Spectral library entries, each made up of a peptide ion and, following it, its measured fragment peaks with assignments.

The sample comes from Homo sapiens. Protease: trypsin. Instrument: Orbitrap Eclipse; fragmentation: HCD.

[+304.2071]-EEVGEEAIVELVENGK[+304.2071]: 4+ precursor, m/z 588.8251
120.081[4];
157.133[5] int(AI-CO);
159.076[7] int(GE-CO);
170.044[8];
185.128[5] int(AI);
185.165[16] int(IV-CO);
187.071[29] int(GE);
194.647[6];
201.087[7] int(EA);
201.123[12] int(EV-CO);
213.159[15] int(IV);
215.139[7] int(EL-CO);
226.082[7];
229.118[34] int(EV);
230.170[7];
241.082[7] int(EE-H2O);
243.134[9] int(EL);
259.092[9] int(EE);
284.197[4] int(AIV);
294.669[7];
298.103[6] int(GEE-H2O);
305.214[21] whole tag;
314.171[7] int(EAI);
316.114[12] int(GEE);
342.202[32] int(IVE);
360.198[6];
387.151[5] int(GEEA);
388.288[14];
406.262[4] a1;
413.239[10] int(EAIV);
424.719[15];
434.257[28] b1;
451.320[25] y1;
455.286[5] int(IVEL);
480.236[5];
489.241[32];
508.341[60] y2;
515.754[4];
524.759[26];
535.305[14] a2;
542.282[4];
563.299[100] b2;
581.301[6];
605.358[14] y3-NH3;
622.384[42] y3;
634.373[12] a3;
644.357[7] b3-H2O;
662.368[70] b3;
701.378[4] b4-H2O;
716.390[5];
719.389[58] b4;
733.415[13] y4-H2O;
734.401[22] y4-NH3;
751.426[37] y4;
762.394[4];
820.436[8] a5;
833.468[6] y5-NH3;
848.431[50] b5;
850.494[15] y5;
963.578[6] y6;
977.473[26] b6;
1030.499[5] b7-H2O;
1048.510[55] b7;
1161.593[10] b8
Confidence: 0.99

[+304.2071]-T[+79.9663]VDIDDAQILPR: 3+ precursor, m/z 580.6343
140.081[3];
158.092[3] y1-NH3;
159.076[5] int(DA-CO);
175.118[21] y1;
181.618[3];
183.112[3];
185.055[3];
187.071[3] int(DA);
197.128[3];
200.102[7] int(AQ);
201.123[12] int(DI-CO);
203.066[3] int(DD-CO);
212.139[5];
214.154[4] int(QI-CO);
229.118[9] int(DI);
230.166[41];
231.061[8] int(DD);
242.149[3] int(QI);
244.163[3];
248.193[5];
255.145[30] y2-NH3;
272.171[47] y2;
301.677[15];
302.098[4] int(DDA);
304.697[8];
305.214[7] whole tag;
313.186[3] int(AQI);
315.129[4] int(DAQ);
335.216[12];
344.145[8] int(DID);
368.228[7] y3-NH3;
385.255[40] y3;
388.251[22];
406.727[3];
430.156[5] int(DDAQ);
433.272[3];
451.320[3];
459.325[5];
487.320[33] b2-H3PO4;
498.339[56] y4;
543.240[3];
601.344[3];
602.346[100] b3-H3PO4;
608.387[4];
609.371[13] y5-NH3;
620.357[10];
626.397[33] y5;
680.407[4] y6-NH3;
687.436[3];
697.434[26] y6;
700.323[50] b3;
715.430[8] b4-H3PO4;
785.412[3] a4;
812.460[23] y7;
813.406[6] b4;
830.456[6] b5-H3PO4;
909.476[4] y8-H2O;
910.462[3] y8-NH3;
927.485[29] y8;
945.483[14] b6-H3PO4;
1016.520[6] b7-H3PO4;
1040.569[3] y9;
1043.459[8] b6;
1144.578[3] b8-H3PO4
Confidence: 0.99